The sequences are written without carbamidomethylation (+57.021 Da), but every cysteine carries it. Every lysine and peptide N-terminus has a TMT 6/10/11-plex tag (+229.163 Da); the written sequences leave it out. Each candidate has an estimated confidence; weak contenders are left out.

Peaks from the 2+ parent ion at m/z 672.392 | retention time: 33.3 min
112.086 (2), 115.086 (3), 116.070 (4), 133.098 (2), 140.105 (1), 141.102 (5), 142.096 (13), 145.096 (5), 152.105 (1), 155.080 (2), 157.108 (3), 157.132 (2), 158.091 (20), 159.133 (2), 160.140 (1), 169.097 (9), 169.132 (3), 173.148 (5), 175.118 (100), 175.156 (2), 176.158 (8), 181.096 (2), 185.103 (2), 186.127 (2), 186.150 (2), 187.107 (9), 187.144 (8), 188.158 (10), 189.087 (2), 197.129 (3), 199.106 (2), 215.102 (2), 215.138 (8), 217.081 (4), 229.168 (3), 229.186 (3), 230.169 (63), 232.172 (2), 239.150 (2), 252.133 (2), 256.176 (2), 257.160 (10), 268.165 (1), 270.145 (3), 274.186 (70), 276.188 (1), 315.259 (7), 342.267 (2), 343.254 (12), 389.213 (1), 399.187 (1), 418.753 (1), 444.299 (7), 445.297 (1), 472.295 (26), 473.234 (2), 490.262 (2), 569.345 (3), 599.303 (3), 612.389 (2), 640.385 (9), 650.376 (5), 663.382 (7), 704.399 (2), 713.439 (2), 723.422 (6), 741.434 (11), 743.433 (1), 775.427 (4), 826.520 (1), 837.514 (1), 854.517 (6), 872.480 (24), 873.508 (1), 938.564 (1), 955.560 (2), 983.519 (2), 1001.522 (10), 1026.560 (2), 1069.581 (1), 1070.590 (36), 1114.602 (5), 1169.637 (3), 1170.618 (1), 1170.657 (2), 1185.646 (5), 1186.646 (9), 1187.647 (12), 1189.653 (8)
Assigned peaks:
y1+ +R 175.118
y2+ +V 274.186
y3+ +D 389.213
y4+ +T 490.262
y6+ +TI 704.399
y7+ +A 775.427
y8+ +P 872.480
y9+ +E 1001.522
b1+ +I 343.254
b2+ +E 472.295
b3+ +P 569.345
b4+ +A 640.385
b5+ +T 741.434
b6+ +I 854.517
b7+ +T 955.560
b8+ +D 1070.590
y1-H2O+ 157.108
y1-NH3+ 158.091
y2-H2O+ 256.176
y2-NH3+ 257.160
y4-NH3+ 473.234
y9-H2O+ 983.519
b5-H2O+ 723.422
a1+ 315.259
a2+ 444.299
a4+ 612.389
a5+ 713.439
a6+ 826.520
precursor-H2O++ 663.382
int(PA-CO) 141.102
int(PA) 169.097
int(DV-CO) 187.107
int(TI-CO) 187.144
int(TD-CO) 189.087
int(TI-H2O) 197.129
int(DV) 215.102
int(TI) 215.138
int(TD) 217.081
int(PAT-H2O) 252.133
int(PAT) 270.145
int(EPAT) 399.187
int(PATITD) 599.303
imm. R-NH3 112.086
cleaved tag 230.169
Proposed peptides:
1) IEPATITDVR (confident)
Formula: C56[13C]4H103N14[15N]O19
Bonds covered: 9 of 9
Order not fixed by the main ion series: none

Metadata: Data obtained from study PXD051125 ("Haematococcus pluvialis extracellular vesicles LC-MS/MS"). Experimental condition: organism: Haematococcus pluvialis; material: extracellular vesicles from culture medium; treatment: high light (350 µmol/m2/s) and sodium acetate (45 mM) stress; extract: exosome protein extraction kit, tryptic peptides; method: TMT labelling, HPLC fractionation, LC-MS/MS. Peptides were produced with trypsin as the protease.